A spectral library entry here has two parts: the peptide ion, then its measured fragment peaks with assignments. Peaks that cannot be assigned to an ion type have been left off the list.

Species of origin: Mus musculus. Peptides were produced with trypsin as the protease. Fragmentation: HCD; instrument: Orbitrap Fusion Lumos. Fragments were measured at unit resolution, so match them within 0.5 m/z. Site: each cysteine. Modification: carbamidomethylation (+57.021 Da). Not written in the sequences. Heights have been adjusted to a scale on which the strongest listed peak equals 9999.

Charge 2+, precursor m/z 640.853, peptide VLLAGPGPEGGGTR
#1 175.2 2998 = y1
#2 185.2 2708 = a2
#3 213.2 2581 = b2
#4 276.2 4750 = y2
#5 326.4 2011 = b3
#6 397.4 931 = b4
#7 447.5 1304 = y5
#8 478.4 1130 = y11 2+
#9 533.6 9999 = b6-H2O
#10 535.1 2098 = y12 2+
#11 608.6 1931 = b7
#12 631.7 5474 = prec-H2O 2+
#13 730.4 865 = y8
How sure: 99%

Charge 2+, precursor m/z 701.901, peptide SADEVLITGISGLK
#1 159.1 2650 = b2
#2 274.2 3132 = b3
#3 385.2 3468 = b4-H2O
#4 403.3 7254 = b4
#5 474.4 2709 = a5
#6 484.3 3661 = b5-H2O
#7 502.4 3513 = b5
#8 574.4 6831 = y6
#9 575.5 2193 = y6 13C
#10 675.5 9999 = y7
#11 676.4 2567 = y7 13C
#12 788.4 6087 = y8
#13 789.4 2688 = y8 13C
#14 901.5 2982 = y9
How sure: 90%

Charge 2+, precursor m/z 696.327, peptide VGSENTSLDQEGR
#1 129.2 4466 = a2
#2 157.3 3566 = b2 or y1-H2O
#3 175.2 3821 = y1
#4 216.3 2403 = a3
#5 226.3 3952 = b3-H2O
#6 232.3 5175 = y2
#7 244.4 5362 = b3
#8 361.4 3823 = y3
#9 373.3 2854 = b4
#10 469.4 1369 = b5-H2O
#11 470.4 1443 = b5-NH3
#12 472.4 2514 = y4-NH3
#13 489.5 8476 = y4
#14 490.6 1629 = y4 13C
#15 571.4 1518 = b6-NH3
#16 588.4 1561 = b6
#17 604.4 9999 = y5
#18 605.5 2312 = y5 13C
#19 687.6 5666 = prec-H2O 2+
#20 717.5 8681 = y6
#21 718.4 1885 = y6 13C
#22 804.4 5362 = y7
#23 805.3 3311 = y7 13C
#24 1292.9 2694 = y12
How sure: 99%

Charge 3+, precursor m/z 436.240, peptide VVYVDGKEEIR
#1 136.2 3134 = imm. Y
#2 171.3 3490 = a2
#3 175.2 1277 = y1
#4 366.4 817 = y6 2+
#5 424.0 2113 = y7 2+
#6 473.7 2157 = y8 2+
#7 546.4 2238 = y4
#8 555.2 9999 = y9 2+
#9 604.5 2113 = y10 2+
#10 731.5 1140 = y6
How sure: 99%